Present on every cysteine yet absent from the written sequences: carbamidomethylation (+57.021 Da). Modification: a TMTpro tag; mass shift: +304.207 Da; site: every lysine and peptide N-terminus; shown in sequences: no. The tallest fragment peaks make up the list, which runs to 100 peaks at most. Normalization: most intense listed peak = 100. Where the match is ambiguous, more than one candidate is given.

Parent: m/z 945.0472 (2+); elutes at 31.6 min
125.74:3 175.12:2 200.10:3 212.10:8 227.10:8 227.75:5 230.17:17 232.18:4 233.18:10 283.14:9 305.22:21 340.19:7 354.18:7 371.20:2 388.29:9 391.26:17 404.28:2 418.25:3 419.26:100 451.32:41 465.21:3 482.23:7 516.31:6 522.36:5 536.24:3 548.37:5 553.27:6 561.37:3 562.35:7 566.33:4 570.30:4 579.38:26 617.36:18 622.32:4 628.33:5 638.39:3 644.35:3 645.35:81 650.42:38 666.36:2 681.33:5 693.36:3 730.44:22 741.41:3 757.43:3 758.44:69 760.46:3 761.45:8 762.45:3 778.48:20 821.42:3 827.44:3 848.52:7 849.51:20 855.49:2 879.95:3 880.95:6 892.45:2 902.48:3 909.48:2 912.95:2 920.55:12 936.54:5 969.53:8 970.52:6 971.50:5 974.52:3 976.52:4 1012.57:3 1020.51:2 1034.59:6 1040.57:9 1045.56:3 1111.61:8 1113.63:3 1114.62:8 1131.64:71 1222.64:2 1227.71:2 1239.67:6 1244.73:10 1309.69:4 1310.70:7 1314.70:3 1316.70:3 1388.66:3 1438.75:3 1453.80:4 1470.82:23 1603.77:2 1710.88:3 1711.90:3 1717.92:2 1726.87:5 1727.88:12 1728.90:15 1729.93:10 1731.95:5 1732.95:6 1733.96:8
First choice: NPELPNAAQAQK
Chance of being right: 0.90
Modifications: only the fixed ones
Molecular formula: C70[13C]14H139N19[15N]4O25
Precursor error: +7.1 ppm
Protein match: SWI/SNF-related matrix-associated actin-dependent regulator of chromatin subfamily A member 5 (SMARCA5, O60264)
Position in protein: 803-814
Precursor neutral mass: 1888.080 Da
Residues whose order the peaks leave open: none
Explained peaks: AQ internal = 200.10, PN internal = 212.10, PE internal = 227.10, PNA internal = 283.14, intact tag = 305.22, PEL internal = 340.19, PNAA internal = 354.18, a1 = 391.26, b1 = 419.26, y1 = 451.32, PNAAQ internal = 482.23, b2 = 516.31, PNAAQA internal = 553.27, y2-H2O = 561.37, y2-NH3 = 562.35, y8++ = 566.33, y2 = 579.38, a3 = 617.36, PELPNA internal = 622.32, b3-NH3 = 628.33, b3 = 645.35, y3 = 650.42, a4 = 730.44, b4-NH3 = 741.41, b4 = 758.44, y4-H2O = 760.46, y4-NH3 = 761.45, y4 = 778.48, y5 = 849.51, b5 = 855.49, y6 = 920.55, parent-NH3++ = 936.54, b6 = 969.53, a7 = 1012.57, y7 = 1034.59, b7 = 1040.57, b8 = 1111.61, y8-NH3 = 1114.62, y8 = 1131.64, b9-NH3 = 1222.64, y9-NH3 = 1227.71, b9 = 1239.67, y9 = 1244.73, b10 = 1310.70, b11 = 1438.75, y11-NH3 = 1453.80, y11 = 1470.82

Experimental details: Sample origin: Homo sapiens. Recorded for this sample: material: cells. The sample was digested using trypsin. Tandem mass spectra were obtained by HCD.